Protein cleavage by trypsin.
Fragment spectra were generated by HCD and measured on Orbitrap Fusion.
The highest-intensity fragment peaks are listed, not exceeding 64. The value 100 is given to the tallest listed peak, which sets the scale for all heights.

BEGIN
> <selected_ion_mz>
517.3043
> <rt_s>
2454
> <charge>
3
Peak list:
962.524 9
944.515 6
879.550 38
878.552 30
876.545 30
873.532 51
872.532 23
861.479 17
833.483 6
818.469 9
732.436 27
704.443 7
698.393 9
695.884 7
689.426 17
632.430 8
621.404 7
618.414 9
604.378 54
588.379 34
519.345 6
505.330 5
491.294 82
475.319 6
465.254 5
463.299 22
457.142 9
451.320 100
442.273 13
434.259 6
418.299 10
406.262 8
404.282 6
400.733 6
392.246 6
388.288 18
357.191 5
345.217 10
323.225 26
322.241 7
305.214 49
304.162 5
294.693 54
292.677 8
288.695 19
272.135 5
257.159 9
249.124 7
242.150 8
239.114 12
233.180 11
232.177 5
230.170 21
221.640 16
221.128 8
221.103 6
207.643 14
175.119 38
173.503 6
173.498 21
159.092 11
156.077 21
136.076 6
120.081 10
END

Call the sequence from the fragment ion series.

Since the precursor at m/z 517.3043 has charge 3+, its neutral mass is 1548.891 Da.

y ladder, read from the C-terminal end, beginning with water plus a proton (19.018):
y1 451.320: +432.302 = K(+304.21)
y2 588.379: +137.059 = H
y3 689.426: +101.047 = T
y4 818.469: +129.043 = E
Beyond the last y ion, up to the whole peptide (MH+): 731.43 = a gap, left open

The b series goes from the N-terminus, and its starting value is a proton (1.007):
b1 491.294: +490.287 = W with the terminal +304.21
b2 604.378: +113.084 = L/I
b3 732.436: +128.058 = Q
b4 861.479: +129.043 = E
b5 962.524: +101.045 = T
Step from the final b ion to the whole peptide (MH+ - H2O): 569.36 = a gap, perhaps H + K(+304.21)

The peptide (tmtpro)-WLQETHK(tmtpro) is the match, with a theoretical mass of 1548.891 Da. The steps do not tell L from I, so the letters chosen there are not shown by the ladders.

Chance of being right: 0.99
What each peak is: 159.092 [W immonium]; 221.103 [TH-H2O internal]; 239.114 [TH internal]; 242.150 [LQ internal]; 294.693 [y2++]; 305.214 [tag ion]; 345.217 [y3++]; 400.733 [y4-H2O++]; 451.320 [y1+]; 463.299 [a1+]; 465.254 [y5-NH3++]; 491.294 [b1+]; 588.379 [y2+]; 604.378 [b2+]; 689.426 [y3+]; 704.443 [a3+]; 732.436 [b3+]; 818.469 [y4+]; 833.483 [a4+]; 861.479 [b4+]; 944.515 [b5-H2O+]; 962.524 [b5+]